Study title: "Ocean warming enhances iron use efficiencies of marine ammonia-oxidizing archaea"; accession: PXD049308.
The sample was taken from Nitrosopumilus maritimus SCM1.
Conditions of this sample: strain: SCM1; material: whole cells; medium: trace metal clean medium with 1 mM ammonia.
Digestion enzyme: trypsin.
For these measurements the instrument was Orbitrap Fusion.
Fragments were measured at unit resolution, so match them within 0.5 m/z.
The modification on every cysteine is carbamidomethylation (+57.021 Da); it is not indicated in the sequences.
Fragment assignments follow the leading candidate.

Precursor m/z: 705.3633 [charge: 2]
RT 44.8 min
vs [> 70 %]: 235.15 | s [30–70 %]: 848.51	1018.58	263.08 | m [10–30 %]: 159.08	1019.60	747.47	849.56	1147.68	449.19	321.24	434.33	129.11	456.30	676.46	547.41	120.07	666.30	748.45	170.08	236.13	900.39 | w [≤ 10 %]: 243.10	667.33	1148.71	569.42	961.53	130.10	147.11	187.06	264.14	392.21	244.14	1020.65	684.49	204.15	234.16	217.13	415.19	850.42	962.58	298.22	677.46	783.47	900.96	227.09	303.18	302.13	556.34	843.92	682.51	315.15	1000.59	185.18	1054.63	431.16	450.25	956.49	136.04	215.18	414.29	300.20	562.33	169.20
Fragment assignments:
120.07 → immonium F
129.11 → y1-H2O
147.11 → y1
217.13 → y2-NH3
234.16 → y2
235.15 → a2
263.08 → b2
303.18 → y3-H2O
321.24 → y3
392.21 → b3
431.16 → b4-H2O
434.33 → y4
449.19 → b4
450.25 → b4 M+1
547.41 → y5
562.33 → b5
676.46 → y6
677.46 → y6 M+1
747.47 → y7
748.45 → y7 M+1
848.51 → y8
849.56 → y8 M+1
961.53 → y9
962.58 → y9 M+1
1000.59 → y10-H2O
1018.58 → y10
1019.60 → y10 M+1
1147.68 → y11
1148.71 → y11 M+1
Possible sequences:
1. DFEGLTAEILSSK, near certain, 99%
Intensity explained: 65%; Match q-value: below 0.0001; Observed mass: 1408.712 Da; Order taken from the database: D1-F2